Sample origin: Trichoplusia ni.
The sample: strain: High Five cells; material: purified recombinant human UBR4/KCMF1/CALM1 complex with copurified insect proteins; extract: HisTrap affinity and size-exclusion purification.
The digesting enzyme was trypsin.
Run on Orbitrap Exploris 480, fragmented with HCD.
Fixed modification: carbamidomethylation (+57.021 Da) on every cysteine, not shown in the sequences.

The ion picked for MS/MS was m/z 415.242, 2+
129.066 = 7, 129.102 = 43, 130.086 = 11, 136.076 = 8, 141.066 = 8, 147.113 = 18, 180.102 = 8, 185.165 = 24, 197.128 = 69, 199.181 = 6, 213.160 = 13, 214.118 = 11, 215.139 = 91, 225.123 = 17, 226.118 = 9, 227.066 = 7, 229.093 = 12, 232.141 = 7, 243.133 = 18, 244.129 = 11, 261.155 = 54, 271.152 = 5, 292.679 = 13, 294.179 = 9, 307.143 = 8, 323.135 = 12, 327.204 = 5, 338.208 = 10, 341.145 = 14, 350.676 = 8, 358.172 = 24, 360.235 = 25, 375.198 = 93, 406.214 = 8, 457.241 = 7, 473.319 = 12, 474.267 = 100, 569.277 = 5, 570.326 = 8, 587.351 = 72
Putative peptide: ELLVNNK [0.99]
Modified residues: none | Calculated mass: 828.4705 Da | Matched intensity: 73% | Observed mass: 828.469 Da
Peak assignments: y4 (474.27), y3 (375.20), a2 (215.14), y5 (587.35), y2 (261.16), y1-H2O (129.10), y3-NH3 (358.17), int(LV-CO) (185.17), y1 (147.11), b2 (243.13), b2-H2O (225.12), int(LV) (213.16), int(NN) (229.09), y2-NH3 (244.13), int(VN) (214.12), y1-NH3 (130.09), b3-H2O (338.21), y5++ (294.18), y5-NH3 (570.33), y4-NH3 (457.24), int(LVN) (327.20)